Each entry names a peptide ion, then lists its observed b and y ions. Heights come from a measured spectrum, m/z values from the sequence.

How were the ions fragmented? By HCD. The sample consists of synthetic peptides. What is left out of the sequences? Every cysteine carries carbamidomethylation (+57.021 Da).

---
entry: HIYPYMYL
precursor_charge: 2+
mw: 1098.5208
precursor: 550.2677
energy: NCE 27
mz_array: [132.102,251.150,295.165,414.214,674.330,805.370,968.433]
intensity_array: [54,13,50,30,58,100,16]
assignment: ["y1","b2","y2","b3","b5","b6","b7"]

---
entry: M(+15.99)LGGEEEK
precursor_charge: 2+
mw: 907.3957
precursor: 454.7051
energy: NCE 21
mz_array: [147.113,261.127,276.155,318.148,405.198,591.262,648.284,761.368]
intensity_array: [8,35,12,5,6,11,100,18]
assignment: ["y1","b2","y2","b3","y3","y5","y6","y7"]

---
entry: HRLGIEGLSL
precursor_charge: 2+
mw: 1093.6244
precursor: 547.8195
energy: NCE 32
mz_array: [110.071,132.102,219.134,289.182,294.167,332.218,353.703,382.214,389.239,407.251,438.756,464.273,482.272,518.282,577.357,688.388,706.399,763.421,801.472,876.505,957.573,963.537]
intensity_array: [8,27,86,7,15,2,17,100,1,3,46,8,43,1,16,1,25,92,1,54,5,9]
assignment: ["imm(H)","y1","y2","b5²⁺","b2","y3","b6²⁺","b7²⁺","y4","b3","b8²⁺","b4","b9²⁺","y5","b5","y7","b6","b7","y8","b8","y9","b9"]

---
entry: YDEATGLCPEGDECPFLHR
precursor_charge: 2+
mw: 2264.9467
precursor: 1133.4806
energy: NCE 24
mz_array: [175.119,279.098,312.178,408.140,425.262,479.177,580.225,637.246,669.383,678.804,750.330,758.819,815.361,829.414,843.872,894.396,910.361,929.914,958.456,994.435,1073.483,1130.505,1136.456,1308.505,1356.600,1516.631,1597.578,1629.715,1686.736,1787.784]
intensity_array: [26,3,23,6,9,8,6,5,20,6,22,15,3,14,16,24,26,18,18,28,4,21,9,8,100,45,6,8,12,5]
assignment: ["y1","b2","y2","b3","y3","b4","b5","b6","y5","y11²⁺","b7","y12²⁺","y13²⁺","y6","y14²⁺","y15²⁺","b8","y16²⁺","y7","y17²⁺","y8","y9","b10","b12","y11","y12","b14","y13","y14","y15"]

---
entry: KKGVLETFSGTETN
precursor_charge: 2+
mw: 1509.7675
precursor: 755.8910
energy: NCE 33
mz_array: [133.061,234.108,257.197,314.219,363.151,413.287,452.269,464.199,495.785,521.220,524.295,526.371,574.819,608.252,639.340,655.414,689.864,756.461,856.368,903.530,990.562,1047.583,1148.631,1277.674,1378.721]
intensity_array: [82,100,22,3,5,17,1,2,4,2,5,20,12,5,16,25,9,17,2,18,12,12,14,20,3]
assignment: ["y1","y2","b2","b3","y3","b4","b8²⁺","y4","b9²⁺","y5","b10²⁺","b5","b11²⁺","y6","b12²⁺","b6","b13²⁺","b7","y8","b8","b9","b10","b11","b12","b13"]

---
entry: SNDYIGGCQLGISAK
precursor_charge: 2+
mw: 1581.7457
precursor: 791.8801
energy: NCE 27
mz_array: [147.113,202.082,218.150,305.182,317.109,418.266,467.245,475.287,480.173,495.755,552.298,588.372,593.257,633.829,650.278,691.343,707.299,716.430,867.330,876.461,933.482,990.504,995.389,1103.588,1108.473,1165.494,1266.651,1278.578,1365.610,1381.678,1436.647]
intensity_array: [4,11,4,24,55,4,1,16,33,1,4,6,9,2,2,1,1,4,1,5,16,100,1,31,1,1,6,1,1,4,1]
assignment: ["y1","b2","y2","y3","b3","y4","y9²⁺","y5","b4","y10²⁺","y11²⁺","y6","b5","y12²⁺","b6","y13²⁺","b7","y7","b8","y8","y9","y10","b9","y11","b10","b11","y12","b12","b13","y13","b14"]

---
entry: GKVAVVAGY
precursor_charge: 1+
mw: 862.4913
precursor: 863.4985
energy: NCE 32
mz_array: [182.081,186.124,239.103,285.192,310.140,356.229,409.208,455.298,554.366,579.314,625.403,682.425]
intensity_array: [5,25,6,24,9,65,4,100,52,2,34,9]
assignment: ["y1","b2","y2","b3","y3","b4","y4","b5","b6","y6","b7","b8"]

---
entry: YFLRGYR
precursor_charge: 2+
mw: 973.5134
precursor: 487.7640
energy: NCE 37
mz_array: [175.119,276.156,311.139,332.698,338.182,395.204,406.232,551.305,580.324,637.346,664.389,800.409]
intensity_array: [100,12,62,26,8,79,31,3,15,20,9,15]
assignment: ["y1","y4²⁺","b2","y5²⁺","y2","y3","y6²⁺","y4","b4","b5","y5","b6"]

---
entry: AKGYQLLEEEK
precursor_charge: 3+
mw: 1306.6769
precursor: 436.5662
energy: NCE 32
mz_array: [147.113,200.139,203.103,257.161,274.645,276.155,324.166,331.187,405.198,420.224,534.241,548.283,581.293,618.827,647.325,661.367,760.409,774.451,888.467]
intensity_array: [38,17,1,3,10,52,8,2,25,10,100,34,1,1,85,34,22,2,1]
assignment: ["y1","b2","y3²⁺","b3","b5²⁺","y2","y5²⁺","b6²⁺","y3","b4","y4","b5","b10²⁺","y10²⁺","y5","b6","y6","b7","y7"]

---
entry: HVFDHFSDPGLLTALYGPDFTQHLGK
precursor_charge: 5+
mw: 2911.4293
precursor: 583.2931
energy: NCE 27
mz_array: [147.113,204.134,237.135,317.218,454.277,489.574,493.212,521.769,550.280,570.249,582.336,626.791,631.812,683.333,688.354,723.872,733.857,769.375,774.396,830.452,870.389,945.479,985.416,1042.532,1099.553,1139.490,1252.575,1262.616]
intensity_array: [5,9,7,7,10,17,26,34,67,100,6,88,71,20,35,18,8,10,21,11,4,8,10,11,17,6,6,4]
assignment: ["y1","y2","b2","y3","y4","b13³⁺","b8²⁺","y9²⁺","y10²⁺","b10²⁺","y5","b11²⁺","y11²⁺","b12²⁺","y12²⁺","y13²⁺","b13²⁺","b14²⁺","y14²⁺","y7","b7","y8","b8","y9","y10","b10","b11","y11"]

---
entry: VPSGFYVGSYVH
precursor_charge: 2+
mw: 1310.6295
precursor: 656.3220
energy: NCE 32
mz_array: [156.077,197.128,255.145,284.160,341.182,418.208,488.250,505.241,562.262,606.788,651.314,661.330,750.382,807.404,824.394,971.462,1028.484,1057.499,1115.516,1156.567,1212.568]
intensity_array: [100,16,22,4,4,9,7,7,43,52,21,31,5,2,34,9,26,10,44,4,9]
assignment: ["y1","b2","y2","b3","b4","y3","b5","y4","y5","y11²⁺","b6","y6","b7","b8","y7","y8","y9","b10","y10","b11","y11"]

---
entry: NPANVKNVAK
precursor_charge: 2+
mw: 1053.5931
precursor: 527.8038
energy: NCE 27
mz_array: [147.113,212.103,218.150,283.140,317.218,386.737,397.183,419.233,422.256,431.261,454.751,470.782,496.251,559.356,624.346,658.425,738.389,772.468,837.458,843.505,908.495,940.557]
intensity_array: [14,23,11,12,1,2,7,3,26,9,4,100,10,11,2,10,4,39,8,19,13,4]
assignment: ["y1","b2","y2","b3","y3","y7²⁺","b4","b8²⁺","y8²⁺","y4","b9²⁺","y9²⁺","b5","y5","b6","y6","b7","y7","b8","y8","b9","y9"]

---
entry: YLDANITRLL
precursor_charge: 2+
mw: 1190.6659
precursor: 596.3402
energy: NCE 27
mz_array: [132.102,245.186,277.155,365.235,392.182,400.753,401.287,463.219,474.251,502.335,514.809,530.793,577.262,615.419,690.346,729.462,791.393,800.499,915.526,947.495,1028.610,1060.579]
intensity_array: [1,3,23,1,19,1,6,3,6,28,1,2,3,16,2,28,1,24,100,5,9,1]
assignment: ["y1","y2","b2","y6²⁺","b3","y7²⁺","y3","b4","b8²⁺","y4","y9²⁺","b9²⁺","b5","y5","b6","y6","b7","y7","y8","b8","y9","b9"]